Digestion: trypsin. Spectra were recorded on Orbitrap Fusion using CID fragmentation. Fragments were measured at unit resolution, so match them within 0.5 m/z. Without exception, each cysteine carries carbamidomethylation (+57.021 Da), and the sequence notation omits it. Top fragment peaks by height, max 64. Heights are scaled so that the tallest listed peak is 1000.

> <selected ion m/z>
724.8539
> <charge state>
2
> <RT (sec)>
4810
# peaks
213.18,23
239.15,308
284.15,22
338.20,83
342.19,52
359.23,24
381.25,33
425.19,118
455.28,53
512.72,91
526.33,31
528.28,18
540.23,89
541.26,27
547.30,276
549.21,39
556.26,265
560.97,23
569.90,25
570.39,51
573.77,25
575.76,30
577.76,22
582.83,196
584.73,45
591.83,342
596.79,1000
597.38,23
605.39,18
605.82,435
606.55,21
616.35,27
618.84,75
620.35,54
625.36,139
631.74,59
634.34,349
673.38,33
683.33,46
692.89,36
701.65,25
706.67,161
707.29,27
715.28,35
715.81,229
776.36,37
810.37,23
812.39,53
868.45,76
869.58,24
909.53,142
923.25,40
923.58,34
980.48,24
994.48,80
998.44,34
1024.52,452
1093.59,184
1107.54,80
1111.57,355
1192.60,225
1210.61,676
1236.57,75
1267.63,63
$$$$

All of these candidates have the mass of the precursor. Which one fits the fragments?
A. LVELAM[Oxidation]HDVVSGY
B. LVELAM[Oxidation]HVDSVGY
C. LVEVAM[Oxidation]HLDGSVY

Answer: B

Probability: 0.99
Peaks accounted for: b2 (213.18), y2 (239.15), y3 (338.20), b3 (342.19), y4 (425.19), b4 (455.28), b9²⁺ (512.72), b5 (526.33), y5 (540.23), y5 M+1 (541.26), b10-H2O²⁺ (547.30), b10²⁺ (556.26), b11²⁺ (605.82), y11²⁺ (618.84), b12-H2O²⁺ (625.36), b12²⁺ (634.34), b6 (673.38), parent-H2O²⁺ (715.81), y7 (776.36), b7 (810.37), b8 (909.53), y9 (994.48), b9 (1024.52), b10-H2O (1093.59), y10 (1107.54), b10 (1111.57), b11-H2O (1192.60), b11 (1210.61), y11 (1236.57), b12 (1267.63)